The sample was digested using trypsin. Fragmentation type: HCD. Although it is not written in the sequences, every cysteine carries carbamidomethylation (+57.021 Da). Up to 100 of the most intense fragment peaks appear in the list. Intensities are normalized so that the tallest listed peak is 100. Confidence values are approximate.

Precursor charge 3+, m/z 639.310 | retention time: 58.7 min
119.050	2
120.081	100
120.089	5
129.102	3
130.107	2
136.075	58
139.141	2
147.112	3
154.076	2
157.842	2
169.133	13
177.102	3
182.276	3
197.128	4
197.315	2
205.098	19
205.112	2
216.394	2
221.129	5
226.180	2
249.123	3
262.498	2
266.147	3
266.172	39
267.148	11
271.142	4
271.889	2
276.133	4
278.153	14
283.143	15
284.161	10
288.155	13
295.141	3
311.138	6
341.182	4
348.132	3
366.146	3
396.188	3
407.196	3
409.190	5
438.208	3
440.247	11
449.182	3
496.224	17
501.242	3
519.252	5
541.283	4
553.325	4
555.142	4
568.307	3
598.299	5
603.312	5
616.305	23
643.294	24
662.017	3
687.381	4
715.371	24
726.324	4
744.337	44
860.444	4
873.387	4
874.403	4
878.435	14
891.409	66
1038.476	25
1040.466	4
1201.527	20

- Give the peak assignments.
  immonium F 120.08
y1-H2O 129.10
immonium Y 136.08
y1 147.11
int PV-CO 169.13
a2 177.10
int PV 197.13
b2 205.10
int FT-CO 221.13
int FT 249.12
int PVS-H2O 266.15
int FF-CO 267.15
b3 276.13
y2 278.15
int YF-CO 283.14
int PVS 284.16
int FF 295.14
int YF 311.14
int PVSG 341.18
int FSM 366.15
int FFT 396.19
y3 409.19
int PVSGV 440.25
y4 496.22
b6-H2O 541.28
b7-H2O 598.30
int PVSGVY 603.31
b7 616.31
y5 643.29
a8 687.38
b8 715.37
y6-H2O 726.32
y6 744.34
y7-H2O 873.39
b9 878.44
y7 891.41
y8 1038.48
y9 1201.53

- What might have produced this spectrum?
  FGAPVSGVYFFTFSMMK, 99%

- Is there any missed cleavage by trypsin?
  None.